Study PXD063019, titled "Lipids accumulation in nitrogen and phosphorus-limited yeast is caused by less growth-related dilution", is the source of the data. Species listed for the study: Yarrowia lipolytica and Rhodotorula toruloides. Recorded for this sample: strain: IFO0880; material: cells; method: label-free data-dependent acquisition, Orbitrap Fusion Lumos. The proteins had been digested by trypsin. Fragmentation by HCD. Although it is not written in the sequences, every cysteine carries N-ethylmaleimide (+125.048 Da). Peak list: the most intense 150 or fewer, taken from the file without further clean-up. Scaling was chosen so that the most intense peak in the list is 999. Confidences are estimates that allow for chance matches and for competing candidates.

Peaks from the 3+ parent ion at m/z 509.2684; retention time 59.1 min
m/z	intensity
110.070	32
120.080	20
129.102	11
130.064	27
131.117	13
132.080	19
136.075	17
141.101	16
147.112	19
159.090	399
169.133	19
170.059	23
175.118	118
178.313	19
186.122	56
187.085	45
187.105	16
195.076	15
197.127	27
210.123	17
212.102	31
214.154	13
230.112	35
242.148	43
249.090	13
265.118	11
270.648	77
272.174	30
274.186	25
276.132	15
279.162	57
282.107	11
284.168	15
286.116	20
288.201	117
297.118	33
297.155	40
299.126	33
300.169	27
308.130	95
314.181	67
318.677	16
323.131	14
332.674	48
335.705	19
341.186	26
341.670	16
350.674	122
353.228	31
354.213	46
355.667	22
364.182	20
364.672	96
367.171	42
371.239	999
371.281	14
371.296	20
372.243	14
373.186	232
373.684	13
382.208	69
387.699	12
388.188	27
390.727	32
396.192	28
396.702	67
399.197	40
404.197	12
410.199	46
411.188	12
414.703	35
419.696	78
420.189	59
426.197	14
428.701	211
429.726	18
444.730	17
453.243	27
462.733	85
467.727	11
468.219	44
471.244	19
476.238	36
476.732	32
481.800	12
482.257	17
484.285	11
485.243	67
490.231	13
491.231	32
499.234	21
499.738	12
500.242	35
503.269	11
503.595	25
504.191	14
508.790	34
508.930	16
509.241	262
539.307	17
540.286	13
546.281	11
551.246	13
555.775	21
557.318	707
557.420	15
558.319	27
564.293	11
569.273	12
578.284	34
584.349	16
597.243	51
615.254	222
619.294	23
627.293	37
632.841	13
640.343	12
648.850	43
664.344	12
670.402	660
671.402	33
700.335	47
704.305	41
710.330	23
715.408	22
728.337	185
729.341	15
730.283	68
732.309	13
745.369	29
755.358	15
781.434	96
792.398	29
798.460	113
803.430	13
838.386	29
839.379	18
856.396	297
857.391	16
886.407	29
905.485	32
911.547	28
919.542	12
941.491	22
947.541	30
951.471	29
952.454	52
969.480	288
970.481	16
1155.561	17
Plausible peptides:
* TQHTM(ox)LQLWPVR | 99%
Elemental formula: C68H108N20O18S
Monoisotopic mass: 1524.7871 Da
Precursor error: -2.5 ppm
Share of listed intensity explained: 69%
Backbone bonds with an ion: 10 of 11
Observed mass: 1524.783 Da
Residues the ladder does not order: T1-Q2
Marked peaks: y3 at 371.239 | y4 at 557.318 | y5 at 670.402 | immonium W at 159.090 | b7 at 856.396 | b8 at 969.480 | b5 at 615.254 | b7++ at 428.701 | b6 at 728.337 | y1 at 175.118 | y6 at 798.460 | y6-NH3 at 781.434 | b6++ at 364.672 | b5++ at 308.130 | b7-H2O++ at 419.696 | y4-NH3++ at 270.648 | b8++ at 485.243 | b7-NH3++ at 420.189 | y4++ at 279.162 | y3++ at 186.122 | b8-NH3 at 952.454 | b5-H2O at 597.243 | y3-NH3 at 354.213 | b4 at 468.219 | y10++ at 648.850 | int LQ at 242.148 | b3 at 367.171 | b8-H2O++ at 476.238 | b2 at 230.112 | b9++ at 578.284 | y5 iso1 at 671.402 | b5-H2O++ at 299.126 | immonium H at 110.070 | b8-NH3++ at 476.732 | b8-CH4SO at 905.485 | b2-H2O at 212.102 | y3-H2O at 353.228 | int LW-CO at 272.174 | b7-H2O at 838.386 | b8-H2O at 951.471 | b7-CH4SO at 792.398 | y7 at 911.547 | int PV at 197.127 | int LW at 300.169 | y4 iso1 at 558.319 | precursor-NH3+++ at 503.595 | y2 at 274.186 | b6-H2O at 710.330 | a8 at 941.491 | b6-H2O++ at 355.667 | int HTM(ox)L at 499.234 | y5++ at 335.705 | int PV-CO at 169.133 | b9 at 1155.561 | y4-H2O at 539.307 | b8 iso1 at 970.481 | b6 iso1 at 729.341 | y3 iso1 at 372.243 | int TM(ox) at 249.090 | y4-NH3 at 540.286 | int TM(ox)LQ at 490.231 | int LQ-CO at 214.154 | b6-CH4SO at 664.344 | b9-H2O++ at 569.273 | precursor-H2O+++ at 503.269